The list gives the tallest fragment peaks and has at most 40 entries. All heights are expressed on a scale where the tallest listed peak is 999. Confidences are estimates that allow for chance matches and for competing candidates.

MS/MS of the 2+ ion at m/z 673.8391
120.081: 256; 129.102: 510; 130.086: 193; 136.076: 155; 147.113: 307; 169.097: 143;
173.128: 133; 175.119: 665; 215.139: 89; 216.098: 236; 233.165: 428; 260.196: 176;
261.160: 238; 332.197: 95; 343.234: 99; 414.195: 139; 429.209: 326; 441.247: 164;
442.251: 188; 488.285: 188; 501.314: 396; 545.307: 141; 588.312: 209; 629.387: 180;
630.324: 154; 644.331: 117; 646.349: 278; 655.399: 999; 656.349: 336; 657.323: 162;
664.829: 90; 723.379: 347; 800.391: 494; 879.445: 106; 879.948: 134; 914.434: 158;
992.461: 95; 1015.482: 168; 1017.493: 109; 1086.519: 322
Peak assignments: y1 at 175.12, y8 at 800.39, a2 at 233.17, y11 at 1086.52, imm. F at 120.08, b2 at 261.16, y6 at 588.31, y10 at 1015.48, y9 at 914.43, b3 at 332.20, prec-H2O++ at 664.83
Top candidate: FIATNPDATGPSR
Certainty: 0.99
Mods: none; Elemental formula: C58H91N17O20; Mass error: +0.8 ppm; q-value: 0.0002; Measured neutral mass: 1345.664 Da; Order not shown by the fragments: F1-I2, P6-D7, A8-S12

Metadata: For digestion, trypsin was used. The measurements used Q Exactive HF as the mass spectrometer and HCD for fragmentation.